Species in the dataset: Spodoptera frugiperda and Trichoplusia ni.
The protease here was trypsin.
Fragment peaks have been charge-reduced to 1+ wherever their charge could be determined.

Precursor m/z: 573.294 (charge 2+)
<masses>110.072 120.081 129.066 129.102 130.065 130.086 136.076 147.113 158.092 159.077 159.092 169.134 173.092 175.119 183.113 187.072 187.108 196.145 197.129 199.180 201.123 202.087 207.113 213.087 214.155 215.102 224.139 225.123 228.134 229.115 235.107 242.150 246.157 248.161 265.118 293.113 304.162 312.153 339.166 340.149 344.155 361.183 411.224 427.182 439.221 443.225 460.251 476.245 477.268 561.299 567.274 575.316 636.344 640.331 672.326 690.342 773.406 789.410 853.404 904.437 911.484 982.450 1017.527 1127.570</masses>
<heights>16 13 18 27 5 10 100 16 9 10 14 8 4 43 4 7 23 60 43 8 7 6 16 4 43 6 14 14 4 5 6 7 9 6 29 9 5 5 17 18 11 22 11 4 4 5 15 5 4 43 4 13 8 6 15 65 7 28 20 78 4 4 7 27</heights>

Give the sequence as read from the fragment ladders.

The 2+ precursor ion, m/z 573.294, has neutral mass 1144.573 Da.

In the y series, reading runs from the C-terminus and begins at water plus a proton (19.018):
y1 175.119: +156.101 = R
y2 304.162: +129.043 = E
y3 361.183: +57.021 = G
y4 460.251: +99.068 = V
y5 561.299: +101.048 = T
y6 690.342: +129.043 = E
y7 789.410: +99.068 = V
y8 904.437: +115.027 = D
y9 1017.527: +113.090 = L/I
The last y ion falls 128.05 short of MH+, which corresponds to Q

The matching sequence is QIDVETVGER, which has a calculated mass of 1144.572 Da. The steps do not tell L from I, so the letters chosen there are not shown by the ladders.

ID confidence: 99%
Peak annotations: 158.092 is y1-NH3, 159.077 is int(GE-CO), 175.119 is y1, 183.113 is int(TV-H2O), 187.072 is int(GE), 187.108 is int(DV-CO), 201.123 is int(TV), 214.155 is a2, 215.102 is int(DV), 224.139 is b2-H2O, 225.123 is b2-NH3, 242.150 is b2, 304.162 is y2, 339.166 is b3-H2O, 340.149 is b3-NH3, 344.155 is y3-NH3, 361.183 is y3, 439.221 is b4-NH3, 443.225 is y4-NH3, 460.251 is y4, 561.299 is y5, 567.274 is b5-H2O, 672.326 is y6-H2O, 690.342 is y6, 789.410 is y7, 904.437 is y8, 1017.527 is y9